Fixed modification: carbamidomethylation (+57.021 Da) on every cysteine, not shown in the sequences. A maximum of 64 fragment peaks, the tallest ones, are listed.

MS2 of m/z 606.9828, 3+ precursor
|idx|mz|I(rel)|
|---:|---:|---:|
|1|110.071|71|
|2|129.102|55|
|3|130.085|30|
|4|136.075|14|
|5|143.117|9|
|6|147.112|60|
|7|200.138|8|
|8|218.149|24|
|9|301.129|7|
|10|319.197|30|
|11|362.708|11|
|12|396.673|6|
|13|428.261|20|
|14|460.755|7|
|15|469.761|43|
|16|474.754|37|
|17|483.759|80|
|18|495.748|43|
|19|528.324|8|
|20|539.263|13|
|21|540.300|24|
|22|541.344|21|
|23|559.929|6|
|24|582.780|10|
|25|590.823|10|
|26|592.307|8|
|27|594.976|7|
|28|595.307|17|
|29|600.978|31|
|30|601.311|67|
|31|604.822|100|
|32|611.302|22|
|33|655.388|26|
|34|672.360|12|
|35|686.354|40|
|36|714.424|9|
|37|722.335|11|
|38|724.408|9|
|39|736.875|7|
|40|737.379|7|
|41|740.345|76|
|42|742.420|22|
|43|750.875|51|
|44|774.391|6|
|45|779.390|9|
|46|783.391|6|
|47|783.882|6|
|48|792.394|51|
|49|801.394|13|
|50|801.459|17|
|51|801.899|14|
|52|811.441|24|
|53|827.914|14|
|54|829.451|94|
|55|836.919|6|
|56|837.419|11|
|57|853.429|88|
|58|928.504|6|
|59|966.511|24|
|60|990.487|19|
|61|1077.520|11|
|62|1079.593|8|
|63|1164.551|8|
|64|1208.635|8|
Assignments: 147.112 (y1) | 218.149 (y2) | 319.197 (y3) | 611.302 (y5) | 740.345 (y6) | 853.429 (y7) | 990.487 (y8) | 495.748 (y8^2) | 1077.520 (y9) | 539.263 (y9^2) | 1164.551 (y10) | 582.780 (y10^2) | 428.261 (b4) | 541.344 (b5) | 655.388 (b6) | 742.420 (b7) | 829.451 (b8) | 966.511 (b9) | 483.759 (b9^2) | 1079.593 (b10) | 540.300 (b10^2) | 1208.635 (b11) | 604.822 (b11^2) | 686.354 (b12^2) | 750.875 (b13^2) | 801.394 (b14^2) | 836.919 (b15^2) | 129.102 (y1-H2O) | 130.085 (y1-NH3) | 200.138 (y2-H2O) | 722.335 (y6-H2O) | 724.408 (b7-H2O) | 362.708 (b7-H2O^2) | 811.441 (b8-H2O) | 474.754 (b9-H2O^2) | 792.394 (b14-H2O^2) | 827.914 (b15-H2O^2) | 714.424 (a7) | 801.459 (a8) | 600.978 (precursor-H2O^3) | 601.311 (precursor-NH3^3) | 110.071 (imm(H)) | 136.075 (imm(Y)) | 801.899 (b14^2+i) | 837.419 (b15^2+i)
Proposed peptides:
1) RGITINSSHIEYETAK (99%)
Modifications: none | Molecular formula: C78H127N23O27 | Calculated mass: 1817.9272 Da | Matched intensity: 88% | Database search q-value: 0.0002 | Protein match: Elongation factor Tu (tuf, A0A2A6EK37) | Specificity: one end was not made by the enzyme

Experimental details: The sample was obtained from Prevotella intermedia ATCC 25611 = DSM 20706. Conditions of this sample: strain: ATCC 25611. The proteins underwent trypsin digestion. Data acquired on Orbitrap Fusion Lumos.